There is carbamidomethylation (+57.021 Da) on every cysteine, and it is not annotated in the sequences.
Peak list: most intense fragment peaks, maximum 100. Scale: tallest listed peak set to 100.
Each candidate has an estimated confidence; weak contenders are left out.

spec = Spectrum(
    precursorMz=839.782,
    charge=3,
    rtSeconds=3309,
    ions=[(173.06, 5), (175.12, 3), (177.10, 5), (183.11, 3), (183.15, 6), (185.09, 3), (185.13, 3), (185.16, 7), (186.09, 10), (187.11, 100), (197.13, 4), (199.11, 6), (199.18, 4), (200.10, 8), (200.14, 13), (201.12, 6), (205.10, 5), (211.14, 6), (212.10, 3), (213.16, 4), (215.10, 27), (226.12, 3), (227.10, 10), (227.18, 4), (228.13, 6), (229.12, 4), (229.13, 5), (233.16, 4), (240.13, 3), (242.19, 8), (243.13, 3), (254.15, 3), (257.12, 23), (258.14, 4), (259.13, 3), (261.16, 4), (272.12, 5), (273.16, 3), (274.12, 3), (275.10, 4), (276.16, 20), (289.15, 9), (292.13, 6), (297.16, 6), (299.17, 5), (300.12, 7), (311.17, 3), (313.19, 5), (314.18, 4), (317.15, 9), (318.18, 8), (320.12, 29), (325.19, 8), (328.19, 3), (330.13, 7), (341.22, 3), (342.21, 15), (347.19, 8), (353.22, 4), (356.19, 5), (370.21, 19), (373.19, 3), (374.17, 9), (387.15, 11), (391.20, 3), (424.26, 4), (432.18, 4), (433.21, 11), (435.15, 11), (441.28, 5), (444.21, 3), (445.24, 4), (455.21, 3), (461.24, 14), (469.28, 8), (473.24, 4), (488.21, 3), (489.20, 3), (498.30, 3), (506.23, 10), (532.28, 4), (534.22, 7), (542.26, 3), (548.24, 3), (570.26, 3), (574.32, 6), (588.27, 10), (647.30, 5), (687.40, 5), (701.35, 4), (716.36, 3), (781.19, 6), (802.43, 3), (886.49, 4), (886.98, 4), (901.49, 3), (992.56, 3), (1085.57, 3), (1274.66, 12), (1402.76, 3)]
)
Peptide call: DVDGFLVGGAALKPEFVDIINAKQ[Deamidated] - firm, 99%
Calculated monoisotopic mass: 2516.3163 Da
Bonds covered: 15 of 23
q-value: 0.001
Precursor neutral mass: 2516.324 Da
Residues the ladder does not order: D1-V2, G8-L12, P14-F16, K23-Q24
Annotation: 186.09 (int. GGA), 187.11 (a2), 200.10 (int. GAA), 215.10 (b2), 257.12 (int. GGAA), 258.14 (y2-H2O), 259.13 (y2-NH3), 272.12 (int. VDG), 276.16 (y2), 299.17 (int. INA), 313.19 (int. GAAL), 314.18 (int. NAK), 318.18 (int. GFL), 320.12 (int. DGF), 328.19 (int. VDI), 330.13 (b3), 341.22 (int. IIN), 347.19 (y3), 374.17 (int. PEF), 387.15 (b4), 433.21 (int. DGFL), 444.21 (y4-NH3), 461.24 (y4), 473.24 (int. PEFV), 506.23 (a5), 534.22 (b5), 574.32 (y5), 588.27 (int. PEFVD), 647.30 (b6), 687.40 (y6), 701.35 (int. PEFVDI), 802.43 (y7), 886.49 (y17²⁺), 901.49 (y8), 992.56 (y19²⁺), 1274.66 (y11), 1402.76 (y12)

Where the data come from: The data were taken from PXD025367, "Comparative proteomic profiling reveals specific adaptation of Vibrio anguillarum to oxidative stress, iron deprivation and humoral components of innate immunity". Sample details: organism: Vibrio anguillarum. Digested with trypsin. Instrument: Q Exactive, HCD.